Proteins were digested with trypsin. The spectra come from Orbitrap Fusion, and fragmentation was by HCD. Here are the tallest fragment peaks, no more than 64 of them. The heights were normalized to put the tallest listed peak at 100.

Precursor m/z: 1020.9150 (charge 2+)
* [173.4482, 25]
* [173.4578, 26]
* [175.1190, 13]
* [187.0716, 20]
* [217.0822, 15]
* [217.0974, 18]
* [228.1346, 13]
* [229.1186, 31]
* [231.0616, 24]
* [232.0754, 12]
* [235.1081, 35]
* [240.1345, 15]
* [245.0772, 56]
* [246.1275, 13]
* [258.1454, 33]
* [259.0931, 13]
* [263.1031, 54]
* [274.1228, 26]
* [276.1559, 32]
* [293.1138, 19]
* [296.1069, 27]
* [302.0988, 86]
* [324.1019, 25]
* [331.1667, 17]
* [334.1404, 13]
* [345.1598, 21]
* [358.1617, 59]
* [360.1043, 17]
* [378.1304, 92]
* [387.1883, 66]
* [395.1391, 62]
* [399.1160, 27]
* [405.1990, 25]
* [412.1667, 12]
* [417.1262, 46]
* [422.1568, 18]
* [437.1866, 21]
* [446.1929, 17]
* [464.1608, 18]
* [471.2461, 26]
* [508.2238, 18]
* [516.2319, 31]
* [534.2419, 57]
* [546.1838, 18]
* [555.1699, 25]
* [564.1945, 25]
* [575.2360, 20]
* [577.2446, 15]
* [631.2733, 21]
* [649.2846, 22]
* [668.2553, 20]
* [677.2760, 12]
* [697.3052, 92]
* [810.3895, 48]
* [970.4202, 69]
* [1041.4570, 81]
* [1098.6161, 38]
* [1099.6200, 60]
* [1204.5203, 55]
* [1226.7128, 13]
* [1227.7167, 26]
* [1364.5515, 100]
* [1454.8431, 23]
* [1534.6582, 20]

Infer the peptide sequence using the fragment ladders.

The 2+ precursor at m/z 1020.9150 corresponds to a neutral mass of 2039.815 Da.

y ions, from the C-terminus, starting at water plus a proton (19.018):
y2 276.1559: +257.1381 = a gap that fits E + K, or R + T (order open)
y3 405.1990: +129.0431 = E
y4 534.2419: +129.0429 = E
y5 697.3052: +163.0633 = Y
y6 810.3895: +113.0843 = L/I
y7 970.4202: +160.0307 = C(+57.02)
y8 1041.4570: +71.0368 = A
y9 1204.5203: +163.0633 = Y
y10 1364.5515: +160.0312 = C(+57.02)
y12 1534.6582: +170.1067 = a gap that fits A + V, or G + L/I (order open)
Gap between the last y ion and the whole peptide (MH+): 506.16 = a stretch of undetermined residues

b series | from N-terminus | start H+ (1.007):
b2 263.1031: +262.0958 = a gap that fits D + F, or M + M (order open)
b3 378.1304: +115.0273 = D
b 564.1945: +186.0641 = a gap that fits W, or A + D, or E + G (order open)
b 677.2760: +113.0815 = L/I

Given the precursor mass, the b ion at 378.1304 and the y ion at 1534.6582 break bonds that are 129.04 apart: E
Given the precursor mass, the b ion at 564.1945 and the y ion at 1534.6582 break bonds that are 57.02 apart: G

These singly charged ions give only part of the sequence: <262.0958>DEGLC(+57.02)YAC(+57.02)LYEE<257.1381>. Mass does not tell L from I, so L stands for either.

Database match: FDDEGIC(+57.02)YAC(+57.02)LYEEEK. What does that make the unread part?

The gap of 262.0958 is FD, calculated 262.095.
The gap of 257.1381 is EK, calculated 257.138.
Calculated mass 2039.813 Da; observed 2039.815 Da.

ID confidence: almost certain, 99%
Ion assignments: 276.1559 y_2 +EK | 405.1990 y_3 +E | 534.2419 y_4 +E | 697.3052 y_5 +Y | 810.3895 y_6 +L | 970.4202 y_7 +C(+57.02) | 1041.4570 y_8 +A | 1204.5203 y_9 +Y | 1364.5515 y_10 +C(+57.02) | 1534.6582 y_12 +GI | 263.1031 b_2 +FD | 378.1304 b_3 +D | 564.1945 b_5 +EG | 677.2760 b_6 +I | 258.1454 y_2-H2O | 387.1883 y_3-H2O | 516.2319 y_4-H2O | 546.1838 b_5-H2O | 235.1081 a_2 | 649.2846 a_6 | 187.0716 int. EG | 217.0822 int. DE-CO | 231.0616 int. DD | 232.0754 int. AC(+57.02) | 245.0772 int. DE | 246.1275 int. IC(+57.02)-CO | 259.0931 int. EE | 274.1228 int. IC(+57.02) | 293.1138 int. YE | 296.1069 int. C(+57.02)Y-CO | 302.0988 int. DEG | 324.1019 int. C(+57.02)Y | 345.1598 int. AC(+57.02)L | 360.1043 int. DDE | 395.1391 int. C(+57.02)YA | 417.1262 int. DDEG | 422.1568 int. YEE | 437.1866 int. IC(+57.02)Y | 508.2238 int. IC(+57.02)YA | 555.1699 int. C(+57.02)YAC(+57.02)